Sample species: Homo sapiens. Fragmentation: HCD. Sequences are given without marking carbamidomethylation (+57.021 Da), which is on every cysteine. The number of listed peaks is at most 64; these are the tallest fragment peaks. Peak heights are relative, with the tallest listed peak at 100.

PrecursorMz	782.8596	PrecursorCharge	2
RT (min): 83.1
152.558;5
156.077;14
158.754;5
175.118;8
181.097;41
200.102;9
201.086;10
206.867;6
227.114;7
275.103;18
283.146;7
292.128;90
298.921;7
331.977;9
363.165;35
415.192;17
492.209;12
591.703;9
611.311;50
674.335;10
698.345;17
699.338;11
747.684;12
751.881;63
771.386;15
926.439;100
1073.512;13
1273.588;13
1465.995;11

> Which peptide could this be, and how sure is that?
#1 YQAEFPMSPVTSAH 99%

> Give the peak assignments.
156.077: y1, 200.102: internal-QA, 201.086: internal-AE, 227.114: y2, 275.103: b2-NH3, 292.128: b2, 363.165: b3, 415.192: y4, 492.209: b4, 611.311: y6, 698.345: y7, 926.439: y9, 1073.512: y10, 1273.588: y12

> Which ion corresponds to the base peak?
The signal at m/z 926.439 is annotated y9: the last 9 residues (PMSPVTSAH), charge 1+.

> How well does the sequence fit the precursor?
Calculated m/z: 782.8587; error: +1.2 ppm.

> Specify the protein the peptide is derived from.
Leukocyte immunoglobulin-like receptor subfamily A member 1 (LILRA1, O75019), residues 378 to 391; the same sequence is also encoded elsewhere (other genes: 5).

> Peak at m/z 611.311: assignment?
Ion y6 is the peak at m/z 611.311: the last 6 residues (PVTSAH), charge 1+.